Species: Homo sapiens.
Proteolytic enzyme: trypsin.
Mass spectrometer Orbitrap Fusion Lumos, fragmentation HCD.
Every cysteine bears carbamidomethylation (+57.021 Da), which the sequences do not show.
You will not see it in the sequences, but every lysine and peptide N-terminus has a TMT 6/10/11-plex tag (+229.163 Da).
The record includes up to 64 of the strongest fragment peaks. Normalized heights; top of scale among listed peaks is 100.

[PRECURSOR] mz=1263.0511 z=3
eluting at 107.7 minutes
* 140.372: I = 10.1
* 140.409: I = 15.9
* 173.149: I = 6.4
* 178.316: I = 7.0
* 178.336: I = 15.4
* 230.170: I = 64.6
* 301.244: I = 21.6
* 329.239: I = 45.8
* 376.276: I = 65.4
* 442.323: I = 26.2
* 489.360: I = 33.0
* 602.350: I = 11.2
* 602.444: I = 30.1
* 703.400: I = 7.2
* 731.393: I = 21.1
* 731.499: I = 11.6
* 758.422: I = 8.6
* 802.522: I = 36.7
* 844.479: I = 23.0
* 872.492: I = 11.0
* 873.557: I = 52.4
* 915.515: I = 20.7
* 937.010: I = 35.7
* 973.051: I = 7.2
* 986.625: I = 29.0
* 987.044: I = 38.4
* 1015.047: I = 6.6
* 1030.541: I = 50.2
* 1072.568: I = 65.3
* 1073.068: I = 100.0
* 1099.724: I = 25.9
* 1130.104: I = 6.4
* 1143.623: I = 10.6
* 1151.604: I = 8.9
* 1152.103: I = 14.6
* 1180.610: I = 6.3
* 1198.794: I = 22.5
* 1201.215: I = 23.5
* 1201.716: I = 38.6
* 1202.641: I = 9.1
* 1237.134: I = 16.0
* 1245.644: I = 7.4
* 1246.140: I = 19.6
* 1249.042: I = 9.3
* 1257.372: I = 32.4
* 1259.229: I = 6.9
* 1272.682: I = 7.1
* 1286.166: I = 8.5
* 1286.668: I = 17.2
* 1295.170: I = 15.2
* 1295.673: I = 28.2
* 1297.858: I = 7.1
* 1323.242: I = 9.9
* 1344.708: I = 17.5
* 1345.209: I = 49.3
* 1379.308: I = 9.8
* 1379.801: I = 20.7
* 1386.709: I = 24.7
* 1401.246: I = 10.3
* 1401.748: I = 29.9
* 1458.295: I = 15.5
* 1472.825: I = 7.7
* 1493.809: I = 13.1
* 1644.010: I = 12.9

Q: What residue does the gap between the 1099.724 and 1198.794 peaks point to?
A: The interval measures 99.070 and matches valine (V), residue mass 99.068.

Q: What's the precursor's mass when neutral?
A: Multiplying (m/z − 1.00728) by 3 gives a neutral mass of 3786.131 Da.

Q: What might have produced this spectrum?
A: VLCELADLQDKEVGDGTTSVVIIAAELLK 99%

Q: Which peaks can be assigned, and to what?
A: 230.170: intact tag, 301.244: a1, 329.239: b1, 376.276: y1, 442.323: b2, 489.360: y2, 602.350: b3, 602.444: y3, 703.400: a4, 731.393: b4, 802.522: y5, 844.479: b5, 872.492: b11 2+, 873.557: y6, 915.515: b6, 937.010: b12 2+, 1015.047: b14 2+, 1030.541: b7, 1072.568: b15 2+, 1073.068: b15 2+ 13C, 1099.724: y8, 1143.623: b8, 1151.604: b17 2+, 1152.103: b17 2+ 13C, 1198.794: y9, 1201.215: y19 2+, 1201.716: y19 2+ 13C, 1237.134: b19-NH3 2+, 1245.644: b19 2+, 1246.140: b19 2+ 13C, 1257.372: precursor-NH3 3+, 1286.166: b20-H2O 2+, 1286.668: b20-NH3 2+, 1295.170: b20 2+, 1295.673: b20 2+ 13C, 1297.858: y10, 1344.708: b21 2+, 1345.209: b21 2+ 13C, 1379.308: y22 2+, 1379.801: y22 2+ 13C, 1386.709: b10, 1401.246: b22 2+, 1401.748: b22 2+ 13C, 1644.010: y14

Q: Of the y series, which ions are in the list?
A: y1, y2, y3, y5, y6, y8, y9, y10, y14, y19 and y22.

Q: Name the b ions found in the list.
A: b1, b2, b3, b4, b5, b6, b7, b8, b10, b11, b12, b14, b15, b17, b19, b20, b21 and b22.

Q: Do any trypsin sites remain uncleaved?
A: 1 found, after K11.

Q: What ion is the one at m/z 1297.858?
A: The ion y10 gives the peak at m/z 1297.858; it corresponds to the last 10 residues (VVIIAAELLK), charge 1+.